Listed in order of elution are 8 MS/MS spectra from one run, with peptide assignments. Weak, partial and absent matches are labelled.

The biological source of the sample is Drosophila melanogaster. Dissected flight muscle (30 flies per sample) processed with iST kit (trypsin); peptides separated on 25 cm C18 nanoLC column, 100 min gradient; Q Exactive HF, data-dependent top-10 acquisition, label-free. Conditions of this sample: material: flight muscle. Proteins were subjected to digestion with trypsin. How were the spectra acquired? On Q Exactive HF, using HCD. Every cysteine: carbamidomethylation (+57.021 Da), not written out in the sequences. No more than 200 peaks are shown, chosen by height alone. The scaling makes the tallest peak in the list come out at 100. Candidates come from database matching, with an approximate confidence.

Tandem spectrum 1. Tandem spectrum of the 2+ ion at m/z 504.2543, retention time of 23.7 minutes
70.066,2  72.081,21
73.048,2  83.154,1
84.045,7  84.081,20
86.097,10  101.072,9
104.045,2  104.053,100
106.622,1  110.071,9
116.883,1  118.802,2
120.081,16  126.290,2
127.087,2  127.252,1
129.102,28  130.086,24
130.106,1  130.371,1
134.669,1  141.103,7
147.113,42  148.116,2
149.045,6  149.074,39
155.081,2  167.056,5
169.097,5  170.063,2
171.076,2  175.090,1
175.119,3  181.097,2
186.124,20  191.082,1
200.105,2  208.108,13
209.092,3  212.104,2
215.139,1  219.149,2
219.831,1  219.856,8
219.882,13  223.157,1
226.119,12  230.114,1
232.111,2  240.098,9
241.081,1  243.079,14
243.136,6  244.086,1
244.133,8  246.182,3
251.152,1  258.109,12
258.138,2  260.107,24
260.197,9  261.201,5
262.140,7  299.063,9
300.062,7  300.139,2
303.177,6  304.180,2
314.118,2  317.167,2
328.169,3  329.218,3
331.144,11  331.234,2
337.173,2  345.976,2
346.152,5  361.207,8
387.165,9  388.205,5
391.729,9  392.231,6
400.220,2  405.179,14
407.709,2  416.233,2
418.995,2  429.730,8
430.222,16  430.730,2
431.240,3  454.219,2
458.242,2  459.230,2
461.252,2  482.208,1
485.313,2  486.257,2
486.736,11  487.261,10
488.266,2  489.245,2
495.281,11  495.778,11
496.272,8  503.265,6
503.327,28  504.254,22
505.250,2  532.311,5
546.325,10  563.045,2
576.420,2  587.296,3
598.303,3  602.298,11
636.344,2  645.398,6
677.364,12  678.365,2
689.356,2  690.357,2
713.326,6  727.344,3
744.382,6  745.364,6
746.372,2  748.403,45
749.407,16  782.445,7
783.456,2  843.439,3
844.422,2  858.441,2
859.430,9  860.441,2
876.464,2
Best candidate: MQAKATDSR (prob. 0.25)
Ion assignments:
- 84.045: Q-NH3 immonium
- 84.081: K-NH3 immonium
- 101.072: Q immonium
- 104.053: M immonium
- 175.119: y1
- 232.111: a2
- 243.079: b2-NH3
- 260.107: b2
- 314.118: b3-NH3
- 331.144: b3
- 429.730: y8-H2O++
- 430.222: y8-NH3++
- 459.230: b4
- 504.254: precursor++
- 677.364: y6
- 678.365: y6 M+1
- 748.403: y7
- 749.407: y7 M+1
- 858.441: y8-H2O
- 859.430: y8-NH3
- 860.441: y8-NH3 M+1
- 876.464: y8

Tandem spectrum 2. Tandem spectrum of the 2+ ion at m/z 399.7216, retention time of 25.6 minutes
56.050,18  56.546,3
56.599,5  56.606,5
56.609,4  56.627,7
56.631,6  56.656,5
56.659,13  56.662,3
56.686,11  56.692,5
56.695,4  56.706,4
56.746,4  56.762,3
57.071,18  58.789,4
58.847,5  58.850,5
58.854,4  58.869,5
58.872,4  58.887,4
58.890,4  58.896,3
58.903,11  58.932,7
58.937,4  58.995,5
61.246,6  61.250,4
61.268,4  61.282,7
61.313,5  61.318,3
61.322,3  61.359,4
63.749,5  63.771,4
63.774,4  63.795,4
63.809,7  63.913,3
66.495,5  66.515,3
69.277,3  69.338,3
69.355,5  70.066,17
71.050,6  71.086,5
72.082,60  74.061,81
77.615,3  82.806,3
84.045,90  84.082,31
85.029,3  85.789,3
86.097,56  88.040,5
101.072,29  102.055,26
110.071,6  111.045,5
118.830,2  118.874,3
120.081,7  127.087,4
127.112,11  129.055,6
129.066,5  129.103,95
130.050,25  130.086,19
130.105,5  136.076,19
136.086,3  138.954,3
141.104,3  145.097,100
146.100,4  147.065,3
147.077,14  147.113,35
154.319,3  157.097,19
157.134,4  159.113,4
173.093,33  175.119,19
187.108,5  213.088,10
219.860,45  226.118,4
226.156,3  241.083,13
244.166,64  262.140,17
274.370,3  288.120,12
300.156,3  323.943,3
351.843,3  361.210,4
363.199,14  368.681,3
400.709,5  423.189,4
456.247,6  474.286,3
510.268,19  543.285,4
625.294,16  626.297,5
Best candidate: GVVSPDPK (prob. 0.60)
Ion assignments:
- 70.066: P immonium
- 72.082: V immonium
- 84.082: K-NH3 immonium
- 88.040: D immonium
- 129.103: a2
- 130.086: y1-NH3
- 130.105: a2 M+1
- 147.113: y1
- 157.097: b2
- 226.156: y2-H2O
- 244.166: y2
- 456.247: y4
- 543.285: y5
Likely also present: TADFTSR (2+, m/z 399.19): b2 173.093, y1 175.119, b3 288.120, y3 363.199, y4 510.268, y5 625.294

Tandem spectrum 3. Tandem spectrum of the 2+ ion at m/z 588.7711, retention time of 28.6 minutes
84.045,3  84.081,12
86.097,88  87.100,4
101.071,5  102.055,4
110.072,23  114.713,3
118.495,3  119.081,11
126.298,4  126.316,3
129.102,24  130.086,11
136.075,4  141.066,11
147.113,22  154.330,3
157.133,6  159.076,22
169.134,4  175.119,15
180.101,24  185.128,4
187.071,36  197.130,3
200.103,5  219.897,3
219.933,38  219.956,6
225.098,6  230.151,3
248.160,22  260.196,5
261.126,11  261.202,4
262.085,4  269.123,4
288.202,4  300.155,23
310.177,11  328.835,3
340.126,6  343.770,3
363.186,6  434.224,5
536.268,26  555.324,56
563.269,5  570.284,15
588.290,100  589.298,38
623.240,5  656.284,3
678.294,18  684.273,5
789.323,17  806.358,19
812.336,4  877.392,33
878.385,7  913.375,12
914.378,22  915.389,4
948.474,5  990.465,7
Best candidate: not identified

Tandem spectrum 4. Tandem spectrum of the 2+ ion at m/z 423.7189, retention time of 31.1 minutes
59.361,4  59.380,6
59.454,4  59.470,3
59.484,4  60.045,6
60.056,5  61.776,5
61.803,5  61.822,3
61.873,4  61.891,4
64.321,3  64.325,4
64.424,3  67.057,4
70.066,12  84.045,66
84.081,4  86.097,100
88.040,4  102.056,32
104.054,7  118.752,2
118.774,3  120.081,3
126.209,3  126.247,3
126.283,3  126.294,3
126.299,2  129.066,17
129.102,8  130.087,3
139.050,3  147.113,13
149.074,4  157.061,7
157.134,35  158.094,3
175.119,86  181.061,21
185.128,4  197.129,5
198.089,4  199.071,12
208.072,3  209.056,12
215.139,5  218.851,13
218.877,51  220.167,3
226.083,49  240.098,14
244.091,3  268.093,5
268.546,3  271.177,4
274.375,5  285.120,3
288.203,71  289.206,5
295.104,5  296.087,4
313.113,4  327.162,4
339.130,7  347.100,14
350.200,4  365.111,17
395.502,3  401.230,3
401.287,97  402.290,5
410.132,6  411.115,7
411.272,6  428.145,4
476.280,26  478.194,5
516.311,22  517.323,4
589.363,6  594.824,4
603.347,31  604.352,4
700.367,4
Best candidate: QDSVEIR (prob. 0.45)
Ion assignments:
- 60.045: S immonium
- 84.045: E-H2O immonium
- 86.097: L/I immonium
- 88.040: D immonium
- 102.056: E immonium
- 158.094: y1-NH3
- 175.119: y1
- 226.083: b2-H2O
- 244.091: b2
- 271.177: y2-NH3
- 288.203: y2
- 289.206: y2 M+1
- 313.113: b3-H2O
- 516.311: y4
- 603.347: y5
- 604.352: y5 M+1
- 700.367: y6-H2O

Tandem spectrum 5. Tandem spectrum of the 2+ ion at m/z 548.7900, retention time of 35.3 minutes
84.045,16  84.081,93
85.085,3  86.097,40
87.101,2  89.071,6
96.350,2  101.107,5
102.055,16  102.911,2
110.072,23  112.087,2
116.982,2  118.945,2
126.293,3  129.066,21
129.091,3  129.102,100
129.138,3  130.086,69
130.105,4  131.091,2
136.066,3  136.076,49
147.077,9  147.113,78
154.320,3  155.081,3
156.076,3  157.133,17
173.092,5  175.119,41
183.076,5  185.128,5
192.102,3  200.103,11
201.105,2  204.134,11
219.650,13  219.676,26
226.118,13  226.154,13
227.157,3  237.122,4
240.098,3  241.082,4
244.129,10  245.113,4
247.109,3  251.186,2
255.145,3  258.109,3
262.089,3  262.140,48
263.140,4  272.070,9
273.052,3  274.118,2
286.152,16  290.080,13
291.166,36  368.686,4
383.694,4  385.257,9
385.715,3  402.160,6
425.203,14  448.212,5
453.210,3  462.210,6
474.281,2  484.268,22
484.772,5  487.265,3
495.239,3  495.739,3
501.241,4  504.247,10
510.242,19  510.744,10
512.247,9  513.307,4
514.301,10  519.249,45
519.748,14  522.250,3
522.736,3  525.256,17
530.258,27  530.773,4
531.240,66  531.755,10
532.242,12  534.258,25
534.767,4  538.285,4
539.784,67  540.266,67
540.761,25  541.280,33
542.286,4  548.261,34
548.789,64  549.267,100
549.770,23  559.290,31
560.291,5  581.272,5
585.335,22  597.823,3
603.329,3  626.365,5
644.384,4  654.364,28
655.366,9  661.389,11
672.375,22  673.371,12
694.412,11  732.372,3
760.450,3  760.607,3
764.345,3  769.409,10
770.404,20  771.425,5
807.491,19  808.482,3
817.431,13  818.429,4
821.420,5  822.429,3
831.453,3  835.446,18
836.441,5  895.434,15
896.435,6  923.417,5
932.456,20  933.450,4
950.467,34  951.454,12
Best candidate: none found

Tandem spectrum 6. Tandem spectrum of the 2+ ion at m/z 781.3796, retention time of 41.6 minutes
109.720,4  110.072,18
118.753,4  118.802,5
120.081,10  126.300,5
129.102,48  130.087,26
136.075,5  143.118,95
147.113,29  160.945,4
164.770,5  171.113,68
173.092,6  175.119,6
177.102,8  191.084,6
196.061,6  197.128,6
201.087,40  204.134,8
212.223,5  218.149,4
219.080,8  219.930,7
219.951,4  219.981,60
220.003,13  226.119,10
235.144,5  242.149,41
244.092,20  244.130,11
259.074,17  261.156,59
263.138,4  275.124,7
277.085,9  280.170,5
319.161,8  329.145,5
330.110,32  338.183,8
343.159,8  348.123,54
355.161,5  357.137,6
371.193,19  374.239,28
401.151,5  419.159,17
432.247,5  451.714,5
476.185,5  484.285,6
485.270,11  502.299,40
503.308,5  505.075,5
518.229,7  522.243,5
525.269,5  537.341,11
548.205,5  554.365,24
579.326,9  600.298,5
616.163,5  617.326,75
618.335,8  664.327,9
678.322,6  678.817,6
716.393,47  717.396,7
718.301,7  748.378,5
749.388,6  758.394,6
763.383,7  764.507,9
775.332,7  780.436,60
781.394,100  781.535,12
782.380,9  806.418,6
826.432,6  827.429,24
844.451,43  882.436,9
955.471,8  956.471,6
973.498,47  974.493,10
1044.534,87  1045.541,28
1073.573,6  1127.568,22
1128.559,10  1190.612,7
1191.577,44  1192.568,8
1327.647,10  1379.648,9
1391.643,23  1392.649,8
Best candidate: none found

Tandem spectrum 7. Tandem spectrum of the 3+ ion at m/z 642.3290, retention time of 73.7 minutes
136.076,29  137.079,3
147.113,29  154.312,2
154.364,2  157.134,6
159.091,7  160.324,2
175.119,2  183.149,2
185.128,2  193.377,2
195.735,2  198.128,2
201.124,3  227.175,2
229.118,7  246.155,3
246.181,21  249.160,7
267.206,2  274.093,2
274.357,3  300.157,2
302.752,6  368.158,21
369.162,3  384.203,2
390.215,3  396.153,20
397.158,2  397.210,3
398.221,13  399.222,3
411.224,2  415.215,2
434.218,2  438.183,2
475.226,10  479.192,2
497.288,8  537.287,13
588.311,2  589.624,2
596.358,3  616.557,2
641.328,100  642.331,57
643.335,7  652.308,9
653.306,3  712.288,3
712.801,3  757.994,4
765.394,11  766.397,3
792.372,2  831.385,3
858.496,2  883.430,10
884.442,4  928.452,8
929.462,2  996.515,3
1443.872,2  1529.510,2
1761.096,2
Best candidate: none found

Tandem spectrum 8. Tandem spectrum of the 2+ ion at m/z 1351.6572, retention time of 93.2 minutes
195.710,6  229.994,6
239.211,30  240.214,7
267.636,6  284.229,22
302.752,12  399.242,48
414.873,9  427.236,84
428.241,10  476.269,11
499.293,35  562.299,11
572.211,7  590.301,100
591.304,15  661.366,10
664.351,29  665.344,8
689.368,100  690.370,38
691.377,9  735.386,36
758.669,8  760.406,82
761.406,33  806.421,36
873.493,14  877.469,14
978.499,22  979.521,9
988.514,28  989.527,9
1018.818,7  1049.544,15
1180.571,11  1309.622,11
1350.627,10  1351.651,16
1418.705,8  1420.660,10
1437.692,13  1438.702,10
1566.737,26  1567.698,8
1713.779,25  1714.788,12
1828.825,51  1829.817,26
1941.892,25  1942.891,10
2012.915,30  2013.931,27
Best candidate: none found